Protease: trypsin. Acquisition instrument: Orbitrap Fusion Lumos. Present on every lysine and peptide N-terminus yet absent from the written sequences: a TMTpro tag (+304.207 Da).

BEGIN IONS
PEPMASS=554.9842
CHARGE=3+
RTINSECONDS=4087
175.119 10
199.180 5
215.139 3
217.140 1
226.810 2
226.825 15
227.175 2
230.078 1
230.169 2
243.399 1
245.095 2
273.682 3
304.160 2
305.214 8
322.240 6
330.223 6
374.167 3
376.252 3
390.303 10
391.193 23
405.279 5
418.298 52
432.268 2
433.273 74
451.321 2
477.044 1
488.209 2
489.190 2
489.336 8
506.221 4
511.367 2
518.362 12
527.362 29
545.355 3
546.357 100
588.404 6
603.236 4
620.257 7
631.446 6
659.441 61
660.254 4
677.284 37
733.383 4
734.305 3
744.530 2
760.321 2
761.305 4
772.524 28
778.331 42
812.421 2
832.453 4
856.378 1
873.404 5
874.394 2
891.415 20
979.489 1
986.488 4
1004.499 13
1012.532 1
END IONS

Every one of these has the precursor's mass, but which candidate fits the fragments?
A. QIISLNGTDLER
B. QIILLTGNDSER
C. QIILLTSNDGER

B. Match counts for b and y ions: 6 for A, 13 for B and 10 for C.

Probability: 99%
Annotation: y1 at 175.119 | int(II-CO) at 199.180 | int(LT) at 215.139 | int(II) at 227.175 | int(ND) at 230.078 | y2 at 304.160 | intact tag at 305.214 | y3-NH3 at 374.167 | y3 at 391.193 | a1 at 405.279 | b1 at 433.273 | y4-H2O at 488.209 | y4-NH3 at 489.190 | y4 at 506.221 | a2 at 518.362 | b2 at 546.357 | y5-NH3 at 603.236 | y5 at 620.257 | a3 at 631.446 | b3 at 659.441 | y6-NH3 at 660.254 | y6 at 677.284 | a4 at 744.530 | y7-H2O at 760.321 | y7-NH3 at 761.305 | b4 at 772.524 | y7 at 778.331 | y8-H2O at 873.404 | y8-NH3 at 874.394 | y8 at 891.415 | y9-H2O at 986.488 | y9 at 1004.499